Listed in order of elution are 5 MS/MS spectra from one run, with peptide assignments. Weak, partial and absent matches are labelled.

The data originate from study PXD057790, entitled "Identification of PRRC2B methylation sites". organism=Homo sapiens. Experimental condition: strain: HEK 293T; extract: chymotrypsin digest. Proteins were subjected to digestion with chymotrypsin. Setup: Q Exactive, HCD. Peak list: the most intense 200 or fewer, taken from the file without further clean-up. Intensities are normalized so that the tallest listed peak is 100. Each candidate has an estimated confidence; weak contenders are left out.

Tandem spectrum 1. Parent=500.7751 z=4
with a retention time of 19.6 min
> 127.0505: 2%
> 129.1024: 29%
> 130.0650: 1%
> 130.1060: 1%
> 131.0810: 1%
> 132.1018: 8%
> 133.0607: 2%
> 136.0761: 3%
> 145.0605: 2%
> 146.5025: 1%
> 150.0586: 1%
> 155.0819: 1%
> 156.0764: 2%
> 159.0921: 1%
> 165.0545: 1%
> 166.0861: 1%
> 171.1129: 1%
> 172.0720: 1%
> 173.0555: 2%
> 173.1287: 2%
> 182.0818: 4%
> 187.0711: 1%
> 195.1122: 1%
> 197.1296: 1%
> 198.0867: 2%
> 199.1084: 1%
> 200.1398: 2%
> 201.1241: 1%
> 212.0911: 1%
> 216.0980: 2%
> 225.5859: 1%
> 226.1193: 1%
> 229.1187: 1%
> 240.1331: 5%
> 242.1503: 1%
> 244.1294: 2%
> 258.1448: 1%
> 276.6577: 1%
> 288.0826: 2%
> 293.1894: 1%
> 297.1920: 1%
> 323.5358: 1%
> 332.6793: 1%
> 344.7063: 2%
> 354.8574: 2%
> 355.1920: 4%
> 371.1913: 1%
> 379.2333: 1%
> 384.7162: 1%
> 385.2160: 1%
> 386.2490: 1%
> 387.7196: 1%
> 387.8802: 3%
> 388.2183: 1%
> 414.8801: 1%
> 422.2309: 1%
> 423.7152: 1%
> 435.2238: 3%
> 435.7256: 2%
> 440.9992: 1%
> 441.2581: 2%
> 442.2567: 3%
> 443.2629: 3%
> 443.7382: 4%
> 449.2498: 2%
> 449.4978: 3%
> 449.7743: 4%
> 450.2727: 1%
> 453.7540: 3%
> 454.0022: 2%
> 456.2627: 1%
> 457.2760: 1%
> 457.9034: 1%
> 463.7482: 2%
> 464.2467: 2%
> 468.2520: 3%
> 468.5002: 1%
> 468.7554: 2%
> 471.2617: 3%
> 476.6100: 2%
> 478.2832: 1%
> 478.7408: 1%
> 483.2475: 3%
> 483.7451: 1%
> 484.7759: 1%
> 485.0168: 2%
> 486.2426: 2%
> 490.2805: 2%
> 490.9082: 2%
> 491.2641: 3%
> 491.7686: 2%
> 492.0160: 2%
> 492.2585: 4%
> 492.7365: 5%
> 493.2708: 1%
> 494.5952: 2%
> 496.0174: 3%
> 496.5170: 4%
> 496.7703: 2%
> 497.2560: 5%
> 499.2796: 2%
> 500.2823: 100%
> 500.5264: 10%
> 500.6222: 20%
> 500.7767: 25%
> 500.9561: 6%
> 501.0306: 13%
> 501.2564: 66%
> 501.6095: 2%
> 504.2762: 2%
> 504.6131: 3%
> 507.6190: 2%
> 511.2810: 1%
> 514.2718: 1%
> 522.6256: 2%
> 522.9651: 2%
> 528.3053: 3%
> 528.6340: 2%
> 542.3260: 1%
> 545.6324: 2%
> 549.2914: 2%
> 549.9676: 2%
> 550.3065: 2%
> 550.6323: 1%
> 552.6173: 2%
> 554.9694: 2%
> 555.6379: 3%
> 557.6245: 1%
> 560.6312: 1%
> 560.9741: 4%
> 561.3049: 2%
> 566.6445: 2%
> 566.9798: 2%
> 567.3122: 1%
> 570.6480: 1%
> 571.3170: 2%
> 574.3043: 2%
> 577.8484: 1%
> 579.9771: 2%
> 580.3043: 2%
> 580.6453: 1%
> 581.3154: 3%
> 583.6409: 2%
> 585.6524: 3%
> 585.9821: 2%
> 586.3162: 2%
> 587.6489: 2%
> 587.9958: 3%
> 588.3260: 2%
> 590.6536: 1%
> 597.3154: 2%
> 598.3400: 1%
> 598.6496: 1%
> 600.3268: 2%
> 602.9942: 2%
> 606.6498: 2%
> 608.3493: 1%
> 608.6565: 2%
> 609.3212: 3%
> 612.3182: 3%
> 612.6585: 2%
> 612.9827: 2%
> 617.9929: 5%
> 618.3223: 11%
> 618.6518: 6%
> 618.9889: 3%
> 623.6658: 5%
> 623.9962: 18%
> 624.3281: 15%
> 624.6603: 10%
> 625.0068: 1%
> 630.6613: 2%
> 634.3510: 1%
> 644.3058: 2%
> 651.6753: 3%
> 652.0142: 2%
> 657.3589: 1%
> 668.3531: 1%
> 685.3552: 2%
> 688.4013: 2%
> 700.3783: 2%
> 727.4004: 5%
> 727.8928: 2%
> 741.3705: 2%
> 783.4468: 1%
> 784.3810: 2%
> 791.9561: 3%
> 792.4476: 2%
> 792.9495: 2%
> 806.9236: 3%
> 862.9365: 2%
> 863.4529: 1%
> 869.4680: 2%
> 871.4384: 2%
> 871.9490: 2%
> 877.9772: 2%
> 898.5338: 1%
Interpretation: KEKAKEALGKAKDANN[Deamidated]GNL, 40%; alternatively KEKAKEALGKAKDAN[Deamidated]NGNL, 10%
Observed mass: 1999.071 Da
Interpreted peaks, taking the likeliest candidate: p^4+ at 500.7767 | p^4+ iso1 at 501.0306 | y1 at 132.1018 | b2-H2O at 240.1331 | b18^3+ at 623.6658 | b8^2+ at 449.7743 | p-NH3^4+ at 496.5170 | b15^3+ at 528.3053 | b17^3+ at 585.6524 | b15^2+ at 791.9561 | b16^3+ iso1 at 566.9798 | b17^3+ iso2 at 586.3162 | b14^3+ at 490.2805 | b8-NH3^2+ at 441.2581 | p-NH3^4+ iso1 at 496.7703 | b17-NH3^2+ at 869.4680 | b17^3+ iso1 at 585.9821 | b17^2+ at 877.9772 | y18^4+ at 468.7554 | b16^3+ at 566.6445 | b9^2+ at 478.2832 | b8 at 898.5338 | b8^2+ iso1 at 450.2727 | b16^3+ iso2 at 567.3122 | b10^2+ at 542.3260 | b5^2+ at 293.1894 | b15-NH3^2+ at 783.4468 | b11^2+ at 577.8484 | y2-NH3 at 229.1187 | y10-H2O^2+ at 514.2718 | y17-NH3^2+ at 863.4529 | b4 at 457.2760 | b2 at 258.1448 | b7-NH3^2+ iso1 at 385.2160 | b7-NH3^2+ at 384.7162

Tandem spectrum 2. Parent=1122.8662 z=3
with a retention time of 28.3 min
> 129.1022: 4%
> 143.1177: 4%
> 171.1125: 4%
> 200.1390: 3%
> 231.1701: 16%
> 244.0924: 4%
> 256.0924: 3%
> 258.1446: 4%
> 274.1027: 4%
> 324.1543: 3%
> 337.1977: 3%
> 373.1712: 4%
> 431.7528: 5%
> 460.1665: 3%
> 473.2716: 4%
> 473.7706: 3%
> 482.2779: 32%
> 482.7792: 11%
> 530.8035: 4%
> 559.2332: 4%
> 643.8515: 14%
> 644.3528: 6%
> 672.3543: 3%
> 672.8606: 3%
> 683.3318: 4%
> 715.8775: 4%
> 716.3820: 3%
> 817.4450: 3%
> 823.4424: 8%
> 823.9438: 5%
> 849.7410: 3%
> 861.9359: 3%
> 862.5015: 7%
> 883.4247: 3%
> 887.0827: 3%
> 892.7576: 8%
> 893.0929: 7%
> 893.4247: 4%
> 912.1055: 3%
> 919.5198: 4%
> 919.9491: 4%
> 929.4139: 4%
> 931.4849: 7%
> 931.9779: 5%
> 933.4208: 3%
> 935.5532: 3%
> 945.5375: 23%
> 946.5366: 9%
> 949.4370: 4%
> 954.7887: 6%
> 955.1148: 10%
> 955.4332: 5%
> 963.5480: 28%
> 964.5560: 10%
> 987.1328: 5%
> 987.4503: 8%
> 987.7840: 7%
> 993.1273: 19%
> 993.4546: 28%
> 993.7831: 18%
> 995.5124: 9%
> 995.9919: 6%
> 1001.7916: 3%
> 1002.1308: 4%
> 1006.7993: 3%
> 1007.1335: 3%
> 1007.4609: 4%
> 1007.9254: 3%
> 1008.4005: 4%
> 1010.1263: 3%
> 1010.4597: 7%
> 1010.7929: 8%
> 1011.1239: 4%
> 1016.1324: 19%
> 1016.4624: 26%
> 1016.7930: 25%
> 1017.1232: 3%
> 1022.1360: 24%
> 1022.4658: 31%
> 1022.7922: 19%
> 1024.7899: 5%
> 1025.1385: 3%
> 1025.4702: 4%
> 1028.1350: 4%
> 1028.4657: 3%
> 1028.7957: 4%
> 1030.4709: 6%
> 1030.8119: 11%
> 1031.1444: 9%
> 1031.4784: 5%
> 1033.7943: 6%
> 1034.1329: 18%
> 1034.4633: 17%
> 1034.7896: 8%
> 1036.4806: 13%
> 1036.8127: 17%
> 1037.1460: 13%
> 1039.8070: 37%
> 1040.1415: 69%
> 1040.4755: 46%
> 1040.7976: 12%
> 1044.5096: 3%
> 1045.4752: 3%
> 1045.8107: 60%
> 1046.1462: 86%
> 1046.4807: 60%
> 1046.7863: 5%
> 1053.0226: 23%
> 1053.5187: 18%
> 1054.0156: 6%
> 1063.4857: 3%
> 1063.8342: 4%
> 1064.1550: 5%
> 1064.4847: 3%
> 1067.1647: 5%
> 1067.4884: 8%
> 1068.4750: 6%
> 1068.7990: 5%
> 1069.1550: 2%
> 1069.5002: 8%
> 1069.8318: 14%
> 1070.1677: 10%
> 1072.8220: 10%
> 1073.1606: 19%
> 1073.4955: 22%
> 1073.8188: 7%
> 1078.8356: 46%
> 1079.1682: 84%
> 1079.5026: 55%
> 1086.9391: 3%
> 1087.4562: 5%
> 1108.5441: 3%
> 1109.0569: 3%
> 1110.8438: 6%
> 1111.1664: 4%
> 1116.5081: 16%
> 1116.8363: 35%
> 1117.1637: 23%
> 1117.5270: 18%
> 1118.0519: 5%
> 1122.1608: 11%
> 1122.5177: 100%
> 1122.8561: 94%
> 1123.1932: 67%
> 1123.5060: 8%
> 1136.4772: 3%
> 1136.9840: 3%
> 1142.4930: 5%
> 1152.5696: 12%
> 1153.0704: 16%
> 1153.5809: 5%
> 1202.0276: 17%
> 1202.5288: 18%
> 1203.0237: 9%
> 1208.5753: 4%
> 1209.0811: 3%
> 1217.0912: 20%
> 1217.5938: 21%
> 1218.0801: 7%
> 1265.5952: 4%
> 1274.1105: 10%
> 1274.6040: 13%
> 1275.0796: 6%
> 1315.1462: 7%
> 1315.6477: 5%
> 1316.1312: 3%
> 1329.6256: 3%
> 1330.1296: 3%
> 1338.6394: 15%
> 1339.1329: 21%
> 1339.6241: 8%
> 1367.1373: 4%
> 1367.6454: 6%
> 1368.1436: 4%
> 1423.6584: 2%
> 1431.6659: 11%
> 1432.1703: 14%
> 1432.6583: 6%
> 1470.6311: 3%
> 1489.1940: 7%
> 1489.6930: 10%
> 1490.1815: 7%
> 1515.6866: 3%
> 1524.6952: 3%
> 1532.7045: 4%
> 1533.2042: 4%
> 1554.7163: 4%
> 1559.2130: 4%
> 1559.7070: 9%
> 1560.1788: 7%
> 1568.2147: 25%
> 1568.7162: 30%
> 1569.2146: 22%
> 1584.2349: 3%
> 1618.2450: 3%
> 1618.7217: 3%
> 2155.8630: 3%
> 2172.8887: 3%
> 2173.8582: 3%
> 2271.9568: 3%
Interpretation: KAHQRQLTPPEGSSKSEQDQAENEGEDSAVL at M+1, 99%
Modified residues: none | Observed mass: 3365.577 Da (M+1 peak) | Order taken from the database: K1-A2, Q4-L7, P10-E11, G12-S13, S14-K15, S16-E17, Q20-A21, D27-S28, V30-L31
Interpreted peaks: b8^2+ at 482.2779 | b29^2+ iso1 at 1568.7162 | b8 at 963.5480 | b29^2+ at 1568.2147 | b19^2+ at 1053.0226 | b8-H2O at 945.5375 | b29^2+ iso2 at 1569.2146 | b22^2+ iso1 at 1217.5938 | b24^2+ iso1 at 1339.1329 | b22^2+ at 1217.0912 | y23^2+ iso1 at 1202.5288 | b19^2+ iso1 at 1053.5187 | y23^2+ at 1202.0276 | y2 at 231.1701 | b21^2+ iso1 at 1153.0704 | b24^2+ at 1338.6394 | b11^2+ at 643.8515 | b26^2+ iso1 at 1432.1703 | b23^2+ iso1 at 1274.6040 | b21^2+ at 1152.5696 | b8^2+ iso1 at 482.7792 | b26^2+ at 1431.6659 | b8 iso1 at 964.5560 | b23^2+ at 1274.1105 | b8-H2O iso1 at 946.5366 | y23^2+ iso2 at 1203.0237 | b18^2+ at 995.5124 | b29-H2O^2+ iso1 at 1559.7070 | b15^2+ at 823.4424 | b24^2+ iso2 at 1339.6241 | b7 at 862.5015 | b17^2+ at 931.4849 | b11^2+ iso1 at 644.3528 | b19^2+ iso2 at 1054.0156 | b25^2+ iso1 at 1367.6454 | b7^2+ at 431.7528 | b15^2+ iso1 at 823.9438 | b21^2+ iso2 at 1153.5809 | b13^2+ at 715.8775 | int EGS at 274.1027 | b29-H2O^2+ at 1559.2130 | int DSAV at 373.1712 | int SAV at 258.1446 | b28^2+ iso1 at 1533.2042 | b8-H2O^2+ at 473.2716 | b25^2+ at 1367.1373 | b28^2+ at 1532.7045 | b9^2+ at 530.8035 | b25^2+ iso2 at 1368.1436 | b23-NH3^2+ at 1265.5952 | b22-NH3^2+ at 1208.5753 | b3 at 337.1977 | int SEQD at 460.1665 | b19-NH3^2+ at 1044.5096 | int PPE at 324.1543 | b8-H2O^2+ iso1 at 473.7706 | int EGS-H2O at 256.0924 | b24-H2O^2+ at 1329.6256 | b22-NH3^2+ iso1 at 1209.0811 | b20-NH3^2+ at 1108.5441 | a8 at 935.5532 | y9 at 933.4208 | b2 at 200.1390 | b13^2+ iso1 at 716.3820 | b24-H2O^2+ iso1 at 1330.1296

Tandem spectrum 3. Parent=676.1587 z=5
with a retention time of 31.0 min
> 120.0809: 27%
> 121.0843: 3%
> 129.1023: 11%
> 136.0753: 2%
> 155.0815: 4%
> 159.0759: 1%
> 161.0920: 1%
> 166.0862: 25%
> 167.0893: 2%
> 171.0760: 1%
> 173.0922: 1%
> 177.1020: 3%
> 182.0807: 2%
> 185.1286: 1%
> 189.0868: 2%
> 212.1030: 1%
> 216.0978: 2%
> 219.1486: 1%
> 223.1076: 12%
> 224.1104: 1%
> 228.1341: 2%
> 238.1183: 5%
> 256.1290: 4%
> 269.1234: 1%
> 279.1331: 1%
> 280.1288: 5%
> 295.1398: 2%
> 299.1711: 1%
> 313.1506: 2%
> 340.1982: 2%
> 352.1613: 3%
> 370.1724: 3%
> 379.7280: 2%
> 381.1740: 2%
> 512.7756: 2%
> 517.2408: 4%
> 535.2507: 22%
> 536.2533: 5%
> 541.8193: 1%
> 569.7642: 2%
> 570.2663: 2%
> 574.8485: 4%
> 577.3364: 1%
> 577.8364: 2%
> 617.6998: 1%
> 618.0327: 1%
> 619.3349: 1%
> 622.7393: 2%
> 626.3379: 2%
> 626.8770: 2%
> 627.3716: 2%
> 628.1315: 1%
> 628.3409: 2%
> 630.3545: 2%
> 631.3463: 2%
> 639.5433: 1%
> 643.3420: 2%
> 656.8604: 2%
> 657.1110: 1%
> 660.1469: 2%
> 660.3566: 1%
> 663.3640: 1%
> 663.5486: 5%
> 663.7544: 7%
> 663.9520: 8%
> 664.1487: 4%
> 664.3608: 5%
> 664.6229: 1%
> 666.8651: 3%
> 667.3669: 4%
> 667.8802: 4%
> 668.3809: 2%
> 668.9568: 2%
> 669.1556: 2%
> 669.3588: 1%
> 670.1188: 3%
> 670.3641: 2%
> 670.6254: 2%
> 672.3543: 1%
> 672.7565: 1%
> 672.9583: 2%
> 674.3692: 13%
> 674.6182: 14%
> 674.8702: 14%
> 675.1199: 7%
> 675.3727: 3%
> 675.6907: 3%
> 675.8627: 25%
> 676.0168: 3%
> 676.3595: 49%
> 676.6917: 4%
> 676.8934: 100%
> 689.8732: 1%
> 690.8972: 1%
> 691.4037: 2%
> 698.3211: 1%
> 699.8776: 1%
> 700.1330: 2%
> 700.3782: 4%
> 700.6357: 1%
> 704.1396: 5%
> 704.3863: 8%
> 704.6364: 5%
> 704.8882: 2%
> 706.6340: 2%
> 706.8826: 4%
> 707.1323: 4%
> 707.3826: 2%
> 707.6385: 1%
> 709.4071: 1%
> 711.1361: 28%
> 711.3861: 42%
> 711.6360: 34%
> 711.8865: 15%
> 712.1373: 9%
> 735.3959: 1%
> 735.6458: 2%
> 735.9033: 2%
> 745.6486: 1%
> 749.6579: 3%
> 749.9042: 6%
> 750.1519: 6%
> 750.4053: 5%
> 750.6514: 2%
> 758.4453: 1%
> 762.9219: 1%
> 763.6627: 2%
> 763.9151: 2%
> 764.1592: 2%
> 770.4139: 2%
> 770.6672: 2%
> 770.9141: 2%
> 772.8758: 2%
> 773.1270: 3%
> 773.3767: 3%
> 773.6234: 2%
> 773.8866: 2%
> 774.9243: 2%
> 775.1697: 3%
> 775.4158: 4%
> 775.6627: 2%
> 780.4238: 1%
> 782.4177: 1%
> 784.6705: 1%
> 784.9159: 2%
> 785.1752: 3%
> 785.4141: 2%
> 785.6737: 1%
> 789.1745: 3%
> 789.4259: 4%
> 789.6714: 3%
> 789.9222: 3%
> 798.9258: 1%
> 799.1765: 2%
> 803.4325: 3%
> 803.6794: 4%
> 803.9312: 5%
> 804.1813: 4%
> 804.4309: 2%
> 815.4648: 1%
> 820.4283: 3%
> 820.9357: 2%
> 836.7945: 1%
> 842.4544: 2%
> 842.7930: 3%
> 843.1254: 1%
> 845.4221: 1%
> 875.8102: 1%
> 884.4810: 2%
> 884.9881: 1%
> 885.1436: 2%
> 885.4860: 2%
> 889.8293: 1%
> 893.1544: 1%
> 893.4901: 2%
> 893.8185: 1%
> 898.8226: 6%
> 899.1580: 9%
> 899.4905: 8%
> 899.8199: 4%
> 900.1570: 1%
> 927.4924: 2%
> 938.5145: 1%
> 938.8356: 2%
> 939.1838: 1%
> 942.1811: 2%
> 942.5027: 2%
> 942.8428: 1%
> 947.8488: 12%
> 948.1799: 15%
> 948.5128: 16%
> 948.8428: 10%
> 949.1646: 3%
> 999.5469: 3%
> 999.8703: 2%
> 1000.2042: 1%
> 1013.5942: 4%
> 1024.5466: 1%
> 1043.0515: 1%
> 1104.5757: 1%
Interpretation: STKGQKKGPGLAVQSGDKTKKPGAGDTAFPGTGGF at M+1, 90%
Modified residues: none | Observed mass: 3375.757 Da (M+1 peak) | Order taken from the database: S1-T2, K3-K6, P9-L11, S15-G16, T19-A28, P30-G31
Interpreted peaks: imm F at 120.0809 | y1 at 166.0862 | y6 at 535.2507 | b29^3+ iso2 at 948.5128 | b29^3+ iso1 at 948.1799 | y2 at 223.1076 | b29^3+ at 947.8488 | b29^3+ iso3 at 948.8428 | b28^3+ iso1 at 899.1580 | b28^3+ iso2 at 899.4905 | b28^3+ at 898.8226 | int PGT-H2O at 238.1183 | y6 iso1 at 536.2533 | y3 at 280.1288 | b28^3+ iso3 at 899.8199 | int PGT at 256.1290 | y6-H2O at 517.2408 | int PGTGG at 370.1724 | b17^2+ at 820.4283 | imm F iso1 at 121.0843 | int KGPG at 340.1982 | y4 at 381.1740 | b13^2+ at 626.8770 | b17^2+ iso1 at 820.9357 | y1 iso1 at 167.0893 | int PGTG at 313.1506 | b6 at 630.3545 | b7^2+ at 379.7280 | b12^2+ iso1 at 577.8364 | b2 at 189.0868 | b18^2+ at 884.4810 | int GTG at 216.0978 | b14^2+ iso1 at 691.4037 | b18^2+ iso2 at 885.4860 | b12^2+ at 577.3364 | b7 at 758.4453 | b11^2+ at 541.8193 | y2 iso1 at 224.1104 | p-H2O^5+ at 672.3543 | b14^2+ at 690.8972 | a2 at 161.0920 | b16^2+ at 762.9219 | b18^2+ iso1 at 884.9881 | b2-H2O at 171.0760 | int GPG at 212.1030 | b8 at 815.4648 | b3-H2O at 299.1711

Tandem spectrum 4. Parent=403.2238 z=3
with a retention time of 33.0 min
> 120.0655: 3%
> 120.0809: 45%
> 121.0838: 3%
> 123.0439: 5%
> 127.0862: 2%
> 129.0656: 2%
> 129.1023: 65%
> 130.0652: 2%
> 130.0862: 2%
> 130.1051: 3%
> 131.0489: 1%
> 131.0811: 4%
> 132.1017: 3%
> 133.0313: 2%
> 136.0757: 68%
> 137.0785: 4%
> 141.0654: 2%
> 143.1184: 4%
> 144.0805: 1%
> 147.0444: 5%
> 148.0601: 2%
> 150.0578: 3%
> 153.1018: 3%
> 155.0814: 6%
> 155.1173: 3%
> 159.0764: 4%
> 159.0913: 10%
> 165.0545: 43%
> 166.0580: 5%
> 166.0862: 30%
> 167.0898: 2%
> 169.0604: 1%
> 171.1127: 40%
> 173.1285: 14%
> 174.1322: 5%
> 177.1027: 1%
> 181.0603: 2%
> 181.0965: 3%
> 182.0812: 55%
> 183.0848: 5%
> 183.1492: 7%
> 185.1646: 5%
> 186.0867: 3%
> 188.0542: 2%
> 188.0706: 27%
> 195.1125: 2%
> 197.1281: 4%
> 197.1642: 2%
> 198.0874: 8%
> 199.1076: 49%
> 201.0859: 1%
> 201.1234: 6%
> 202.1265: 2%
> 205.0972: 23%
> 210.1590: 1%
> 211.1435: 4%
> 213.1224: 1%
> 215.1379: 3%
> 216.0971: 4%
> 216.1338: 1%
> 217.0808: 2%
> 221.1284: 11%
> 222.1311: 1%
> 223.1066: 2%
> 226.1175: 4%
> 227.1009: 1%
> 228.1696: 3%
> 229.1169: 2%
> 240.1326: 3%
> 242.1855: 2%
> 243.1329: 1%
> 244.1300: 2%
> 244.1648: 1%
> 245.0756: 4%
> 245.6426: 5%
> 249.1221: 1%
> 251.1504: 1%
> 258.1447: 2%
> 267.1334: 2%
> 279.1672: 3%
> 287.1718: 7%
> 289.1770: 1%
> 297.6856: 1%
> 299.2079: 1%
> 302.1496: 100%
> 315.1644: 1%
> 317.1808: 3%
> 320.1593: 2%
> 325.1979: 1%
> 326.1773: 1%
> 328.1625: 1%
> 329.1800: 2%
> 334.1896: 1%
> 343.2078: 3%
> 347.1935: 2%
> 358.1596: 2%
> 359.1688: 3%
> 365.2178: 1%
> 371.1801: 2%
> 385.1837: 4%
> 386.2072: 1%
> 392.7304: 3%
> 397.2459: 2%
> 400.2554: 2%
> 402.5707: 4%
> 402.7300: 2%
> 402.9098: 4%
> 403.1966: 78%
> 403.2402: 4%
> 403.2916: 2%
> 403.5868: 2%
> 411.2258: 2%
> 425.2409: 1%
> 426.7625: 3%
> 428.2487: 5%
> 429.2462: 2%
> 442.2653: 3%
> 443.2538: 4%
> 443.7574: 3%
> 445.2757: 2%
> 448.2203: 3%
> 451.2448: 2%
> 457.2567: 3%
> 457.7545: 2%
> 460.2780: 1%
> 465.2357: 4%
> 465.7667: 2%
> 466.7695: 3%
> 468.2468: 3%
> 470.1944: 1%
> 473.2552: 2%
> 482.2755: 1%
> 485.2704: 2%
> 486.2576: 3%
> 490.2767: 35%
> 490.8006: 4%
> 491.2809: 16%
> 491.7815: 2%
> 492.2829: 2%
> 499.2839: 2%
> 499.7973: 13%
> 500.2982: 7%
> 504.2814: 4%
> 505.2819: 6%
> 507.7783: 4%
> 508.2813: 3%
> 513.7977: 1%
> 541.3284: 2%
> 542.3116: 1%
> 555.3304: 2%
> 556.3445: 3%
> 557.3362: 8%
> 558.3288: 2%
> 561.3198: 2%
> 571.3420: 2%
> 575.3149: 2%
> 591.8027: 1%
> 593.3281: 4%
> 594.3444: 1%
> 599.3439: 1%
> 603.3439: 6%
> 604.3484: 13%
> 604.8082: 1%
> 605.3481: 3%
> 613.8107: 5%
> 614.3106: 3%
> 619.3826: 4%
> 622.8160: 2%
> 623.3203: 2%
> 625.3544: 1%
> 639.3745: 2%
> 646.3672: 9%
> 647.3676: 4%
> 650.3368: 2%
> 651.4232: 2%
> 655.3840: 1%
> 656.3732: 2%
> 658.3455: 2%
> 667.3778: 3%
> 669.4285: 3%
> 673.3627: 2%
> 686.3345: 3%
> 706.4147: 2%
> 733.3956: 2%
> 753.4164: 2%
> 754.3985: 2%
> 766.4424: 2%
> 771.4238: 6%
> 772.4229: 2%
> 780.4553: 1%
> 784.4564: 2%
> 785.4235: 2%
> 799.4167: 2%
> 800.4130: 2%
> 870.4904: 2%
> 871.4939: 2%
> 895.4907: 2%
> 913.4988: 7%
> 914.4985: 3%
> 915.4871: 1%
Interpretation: KVAEKLDEIY, 98%
Modified residues: none | Observed mass: 1206.650 Da | Order taken from the database: K1-V2
Interpreted peaks: imm Y at 136.0757 | y1 at 182.0812 | b8 at 913.4988 | b9-NH3^2+ at 505.2819 | b4 at 428.2487 | y1 iso1 at 183.0848 | imm Y iso1 at 137.0785 | b2-NH3 at 211.1435 | b5 at 556.3445 | b7^2+ at 392.7304 | b8^2+ at 457.2567 | b2 at 228.1696 | b6 at 669.4285 | b8 iso1 at 914.4985 | b7 at 784.4564 | b4-NH3 at 411.2258 | b8^2+ iso1 at 457.7545 | b7-H2O at 766.4424 | b8-H2O at 895.4907 | a4 at 400.2554 | b6-H2O at 651.4232 | b3 at 299.2079 | b2-H2O at 210.1590 | b9^2+ at 513.7977

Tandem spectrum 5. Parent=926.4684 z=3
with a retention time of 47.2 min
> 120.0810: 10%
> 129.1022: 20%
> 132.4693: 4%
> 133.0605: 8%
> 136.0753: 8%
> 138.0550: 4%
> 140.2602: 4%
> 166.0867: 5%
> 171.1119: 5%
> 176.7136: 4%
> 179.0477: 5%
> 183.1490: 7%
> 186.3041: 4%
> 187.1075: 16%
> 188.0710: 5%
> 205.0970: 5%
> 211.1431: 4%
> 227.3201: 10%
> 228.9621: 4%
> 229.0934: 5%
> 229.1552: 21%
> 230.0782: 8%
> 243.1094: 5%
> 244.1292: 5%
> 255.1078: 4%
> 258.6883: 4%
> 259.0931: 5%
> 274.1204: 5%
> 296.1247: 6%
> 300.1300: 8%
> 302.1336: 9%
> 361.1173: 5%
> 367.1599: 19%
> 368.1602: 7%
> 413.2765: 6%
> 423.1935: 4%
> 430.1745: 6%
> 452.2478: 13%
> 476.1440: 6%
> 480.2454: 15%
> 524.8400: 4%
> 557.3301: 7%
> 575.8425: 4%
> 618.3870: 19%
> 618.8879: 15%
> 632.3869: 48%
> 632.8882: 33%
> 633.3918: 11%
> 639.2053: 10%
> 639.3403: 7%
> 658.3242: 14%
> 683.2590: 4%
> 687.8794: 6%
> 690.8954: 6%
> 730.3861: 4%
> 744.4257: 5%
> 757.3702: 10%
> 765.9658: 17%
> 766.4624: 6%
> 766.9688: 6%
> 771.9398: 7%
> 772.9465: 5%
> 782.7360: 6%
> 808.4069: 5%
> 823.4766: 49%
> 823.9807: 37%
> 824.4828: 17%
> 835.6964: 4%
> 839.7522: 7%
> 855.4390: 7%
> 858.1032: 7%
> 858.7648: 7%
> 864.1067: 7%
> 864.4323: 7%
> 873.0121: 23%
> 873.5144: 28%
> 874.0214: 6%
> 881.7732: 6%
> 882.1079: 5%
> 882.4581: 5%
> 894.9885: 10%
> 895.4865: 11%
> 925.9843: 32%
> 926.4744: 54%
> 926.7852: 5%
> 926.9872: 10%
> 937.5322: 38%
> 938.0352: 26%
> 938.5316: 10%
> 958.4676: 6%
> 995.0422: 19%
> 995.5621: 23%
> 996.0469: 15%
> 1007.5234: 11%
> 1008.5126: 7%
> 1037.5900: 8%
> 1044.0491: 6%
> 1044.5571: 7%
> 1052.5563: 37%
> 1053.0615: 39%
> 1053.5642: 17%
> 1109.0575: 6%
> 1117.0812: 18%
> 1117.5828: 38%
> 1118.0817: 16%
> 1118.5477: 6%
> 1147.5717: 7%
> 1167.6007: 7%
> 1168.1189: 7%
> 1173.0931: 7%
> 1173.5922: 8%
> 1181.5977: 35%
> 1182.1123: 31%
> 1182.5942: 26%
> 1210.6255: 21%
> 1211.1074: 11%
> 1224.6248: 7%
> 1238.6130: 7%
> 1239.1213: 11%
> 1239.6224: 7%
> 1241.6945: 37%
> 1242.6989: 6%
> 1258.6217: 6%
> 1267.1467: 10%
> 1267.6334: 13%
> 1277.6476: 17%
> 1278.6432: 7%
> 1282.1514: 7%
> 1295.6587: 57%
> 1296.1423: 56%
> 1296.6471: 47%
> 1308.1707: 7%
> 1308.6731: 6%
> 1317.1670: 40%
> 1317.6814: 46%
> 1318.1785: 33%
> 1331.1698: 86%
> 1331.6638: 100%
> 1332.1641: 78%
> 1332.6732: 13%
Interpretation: LGGALQRQIRGIPGLDVEDDEEGGGGAP at M+1, 99%
Modified residues: none | Observed mass: 2776.383 Da (M+1 peak) | Order taken from the database: L1-G2, G3-G11, P13-L15
Interpreted peaks: b27^2+ iso1 at 1331.6638 | b27^2+ at 1331.1698 | b27^2+ iso2 at 1332.1641 | b26^2+ at 1295.6587 | b16^2+ at 823.4766 | b12^2+ at 632.3869 | b20^2+ iso1 at 1053.0615 | b18^2+ at 937.5322 | b21^2+ iso1 at 1117.5828 | b16^2+ iso1 at 823.9807 | b20^2+ at 1052.5563 | b22^2+ at 1181.5977 | b12^2+ iso1 at 632.8882 | b17^2+ iso1 at 873.5144 | b18^2+ iso1 at 938.0352 | b17^2+ at 873.0121 | b19^2+ at 995.0422 | b21^2+ at 1117.0812 | b16^2+ iso2 at 824.4828 | b20^2+ iso2 at 1053.5642 | b15^2+ at 765.9658 | y2 at 187.1075 | b21^2+ iso2 at 1118.0817 | b27^2+ iso3 at 1332.6732 | b12^2+ iso2 at 633.3918 | b24^2+ iso1 at 1239.1213 | b18^2+ iso2 at 938.5316 | b25^2+ at 1267.1467 | b22-NH3^2+ iso1 at 1173.5922 | b24^2+ at 1238.6130 | b24^2+ iso2 at 1239.6224 | b22-NH3^2+ at 1173.0931 | b20-NH3^2+ iso1 at 1044.5571 | b15^2+ iso1 at 766.4624 | b15^2+ iso2 at 766.9688 | b17^2+ iso2 at 874.0214 | b20-NH3^2+ at 1044.0491 | b25-NH3^2+ at 1258.6217 | b2 at 171.1119 | int GGGA at 243.1094 | y3 at 244.1292 | int GGGG at 229.0934 | b11^2+ at 575.8425